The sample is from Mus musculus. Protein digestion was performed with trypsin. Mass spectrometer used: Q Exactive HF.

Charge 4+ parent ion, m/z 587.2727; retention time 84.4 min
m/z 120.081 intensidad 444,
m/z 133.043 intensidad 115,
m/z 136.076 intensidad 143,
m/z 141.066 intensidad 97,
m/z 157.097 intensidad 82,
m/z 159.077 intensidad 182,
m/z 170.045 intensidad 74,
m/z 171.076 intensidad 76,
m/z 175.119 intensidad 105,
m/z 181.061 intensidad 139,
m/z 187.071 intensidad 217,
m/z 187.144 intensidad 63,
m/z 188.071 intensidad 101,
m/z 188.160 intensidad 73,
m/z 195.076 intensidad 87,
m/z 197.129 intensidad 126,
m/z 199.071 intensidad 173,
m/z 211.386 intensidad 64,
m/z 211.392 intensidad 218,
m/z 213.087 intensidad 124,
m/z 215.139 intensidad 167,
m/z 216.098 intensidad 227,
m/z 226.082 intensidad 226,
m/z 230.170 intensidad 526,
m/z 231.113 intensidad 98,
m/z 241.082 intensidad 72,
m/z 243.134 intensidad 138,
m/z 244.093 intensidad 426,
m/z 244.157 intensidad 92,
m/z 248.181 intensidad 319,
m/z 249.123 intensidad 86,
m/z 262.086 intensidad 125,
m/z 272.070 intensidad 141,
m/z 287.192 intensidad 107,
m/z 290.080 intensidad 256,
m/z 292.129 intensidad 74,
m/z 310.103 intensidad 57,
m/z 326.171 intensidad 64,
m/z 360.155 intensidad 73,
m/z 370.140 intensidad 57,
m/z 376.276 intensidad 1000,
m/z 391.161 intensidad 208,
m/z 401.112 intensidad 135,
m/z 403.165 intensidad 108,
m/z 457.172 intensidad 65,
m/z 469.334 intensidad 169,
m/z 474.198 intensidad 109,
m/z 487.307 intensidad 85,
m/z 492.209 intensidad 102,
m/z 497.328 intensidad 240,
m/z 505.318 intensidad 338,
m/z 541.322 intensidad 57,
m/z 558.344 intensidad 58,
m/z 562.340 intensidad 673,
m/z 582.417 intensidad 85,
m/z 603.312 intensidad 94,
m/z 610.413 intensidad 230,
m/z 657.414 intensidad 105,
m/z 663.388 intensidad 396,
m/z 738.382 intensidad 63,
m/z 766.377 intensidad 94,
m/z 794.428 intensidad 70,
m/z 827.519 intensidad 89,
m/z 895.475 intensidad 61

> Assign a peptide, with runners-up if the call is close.
NEFTLGEEC(+57.02)ELETMTGEK(+229.16)
ID confidence: 99%

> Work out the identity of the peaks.
120.081 immonium F
133.043 immonium C(cam)
141.066 int TG-H2O
159.077 int TG
187.071 int GE
187.144 int TL-CO
197.129 int TL-H2O
215.139 int TL
216.098 a2
226.082 b2-H2O
230.170 intact tag
231.113 int FT-H2O
243.134 int EL
244.093 b2
244.157 y2-H2O^2+
249.123 int FT
262.086 int EC(+57.02)-CO
272.070 int EC(+57.02)-H2O
290.080 int EC(+57.02)
376.276 y1
391.161 b3
403.165 int C(+57.02)EL
474.198 b4-H2O
487.307 y2-H2O
492.209 b4
505.318 y2
562.340 y3
663.388 y4
794.428 y5
895.475 y6

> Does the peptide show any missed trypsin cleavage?
Zero.